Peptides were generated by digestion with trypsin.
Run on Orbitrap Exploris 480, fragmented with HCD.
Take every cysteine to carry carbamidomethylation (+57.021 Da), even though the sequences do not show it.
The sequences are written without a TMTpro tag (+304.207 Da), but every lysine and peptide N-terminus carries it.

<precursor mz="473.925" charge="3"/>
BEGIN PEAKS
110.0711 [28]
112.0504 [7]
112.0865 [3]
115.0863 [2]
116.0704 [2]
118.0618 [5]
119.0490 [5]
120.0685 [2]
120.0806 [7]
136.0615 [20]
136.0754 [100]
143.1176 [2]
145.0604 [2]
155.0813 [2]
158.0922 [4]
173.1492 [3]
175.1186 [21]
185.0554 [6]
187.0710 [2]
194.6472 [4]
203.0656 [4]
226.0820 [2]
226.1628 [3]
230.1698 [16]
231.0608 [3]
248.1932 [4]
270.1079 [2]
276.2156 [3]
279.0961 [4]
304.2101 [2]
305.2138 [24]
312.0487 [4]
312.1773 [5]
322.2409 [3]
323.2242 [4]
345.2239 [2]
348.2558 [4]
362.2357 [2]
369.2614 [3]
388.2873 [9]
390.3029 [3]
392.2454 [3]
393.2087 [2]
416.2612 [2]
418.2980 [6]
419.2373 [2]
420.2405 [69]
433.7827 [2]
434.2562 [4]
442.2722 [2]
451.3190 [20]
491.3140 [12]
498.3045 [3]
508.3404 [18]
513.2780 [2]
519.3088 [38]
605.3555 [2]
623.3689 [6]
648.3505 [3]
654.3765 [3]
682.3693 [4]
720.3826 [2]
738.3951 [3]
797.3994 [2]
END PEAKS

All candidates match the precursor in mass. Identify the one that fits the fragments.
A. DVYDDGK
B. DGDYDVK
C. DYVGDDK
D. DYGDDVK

A.

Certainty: 0.99
Explained peaks:
136.0754,Imm-Y
203.0656,internal DD-CO
226.1628,y1^2
231.0608,internal DD
279.0961,internal YD
305.2138,intact tag
392.2454,a1
420.2405,b1
451.3190,y1
491.3140,a2
508.3404,y2
519.3088,b2
605.3555,y3-H2O
623.3689,y3
654.3765,a3
682.3693,b3
720.3826,y4-H2O
738.3951,y4
797.3994,b4